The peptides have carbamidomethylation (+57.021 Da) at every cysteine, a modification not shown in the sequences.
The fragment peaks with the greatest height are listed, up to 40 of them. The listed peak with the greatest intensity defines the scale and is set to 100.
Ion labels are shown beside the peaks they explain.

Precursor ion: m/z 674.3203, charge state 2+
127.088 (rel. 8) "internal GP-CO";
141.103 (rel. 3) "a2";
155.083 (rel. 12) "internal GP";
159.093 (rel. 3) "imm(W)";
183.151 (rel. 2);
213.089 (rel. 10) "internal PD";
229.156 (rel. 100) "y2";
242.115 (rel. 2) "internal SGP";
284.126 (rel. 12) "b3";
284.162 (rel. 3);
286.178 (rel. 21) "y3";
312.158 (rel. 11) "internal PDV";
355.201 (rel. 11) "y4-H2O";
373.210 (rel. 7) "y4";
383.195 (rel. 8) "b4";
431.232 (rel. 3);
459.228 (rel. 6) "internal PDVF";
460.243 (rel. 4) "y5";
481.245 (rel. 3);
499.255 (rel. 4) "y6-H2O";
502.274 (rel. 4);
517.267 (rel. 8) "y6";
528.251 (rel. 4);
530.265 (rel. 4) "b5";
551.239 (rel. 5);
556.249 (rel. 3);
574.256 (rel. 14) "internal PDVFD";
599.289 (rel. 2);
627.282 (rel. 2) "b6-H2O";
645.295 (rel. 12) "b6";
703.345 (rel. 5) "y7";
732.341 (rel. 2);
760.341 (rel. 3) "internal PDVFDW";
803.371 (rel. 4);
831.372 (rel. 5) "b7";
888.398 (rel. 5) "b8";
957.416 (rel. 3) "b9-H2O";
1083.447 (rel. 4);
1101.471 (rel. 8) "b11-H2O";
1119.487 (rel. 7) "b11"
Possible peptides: {"APDVFDWGSSGPL": 0.99}
Modified residues: none
Monoisotopic mass: 1346.6143 Da
Backbone bonds with an ion: 9 of 12
Protein match: Complement component C1q receptor (CD93, Q9NPY3)
Position in protein: 244-256
Neutral mass: 1346.626 Da
Stretches of unproven order: A1-D3, P12-L13

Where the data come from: Biological source: Homo sapiens. Fragmentation type: HCD.